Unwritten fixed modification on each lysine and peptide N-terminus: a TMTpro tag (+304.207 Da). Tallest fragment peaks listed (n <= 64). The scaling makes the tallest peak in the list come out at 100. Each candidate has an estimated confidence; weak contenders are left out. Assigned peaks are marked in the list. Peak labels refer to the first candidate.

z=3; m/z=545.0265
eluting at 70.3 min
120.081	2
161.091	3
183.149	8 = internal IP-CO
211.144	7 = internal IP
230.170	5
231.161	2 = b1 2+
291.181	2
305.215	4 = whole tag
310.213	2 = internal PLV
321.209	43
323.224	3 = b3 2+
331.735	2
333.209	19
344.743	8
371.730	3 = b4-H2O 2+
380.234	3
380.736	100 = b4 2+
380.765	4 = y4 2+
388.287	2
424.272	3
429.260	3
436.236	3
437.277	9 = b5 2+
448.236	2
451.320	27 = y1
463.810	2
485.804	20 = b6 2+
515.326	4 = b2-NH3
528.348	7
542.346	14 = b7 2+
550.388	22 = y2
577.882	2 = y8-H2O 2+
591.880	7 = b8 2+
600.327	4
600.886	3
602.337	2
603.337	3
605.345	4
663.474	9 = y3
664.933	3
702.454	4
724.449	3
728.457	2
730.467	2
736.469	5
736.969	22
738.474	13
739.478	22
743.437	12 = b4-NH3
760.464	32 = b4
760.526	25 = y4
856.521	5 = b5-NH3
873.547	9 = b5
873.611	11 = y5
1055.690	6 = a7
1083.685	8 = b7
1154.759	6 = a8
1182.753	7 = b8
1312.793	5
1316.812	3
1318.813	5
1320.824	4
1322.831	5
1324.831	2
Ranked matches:
1) RALDIPLVK, probability 99%
Modifications: only the fixed ones | Molecular formula: C63[13C]14H135N15[15N]4O18 | Cleavages seen: 7 of 8 | Protein: Pre-mRNA-processing-splicing factor 8 (PRPF8, Q6P2Q9) | Location: 420-428

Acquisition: Material from Homo sapiens was analysed. Sample conditions: strain: SK-MEL-28; material: melanoma cells. Proteolysis was carried out with trypsin. Run on Orbitrap Exploris 480, fragmented with HCD.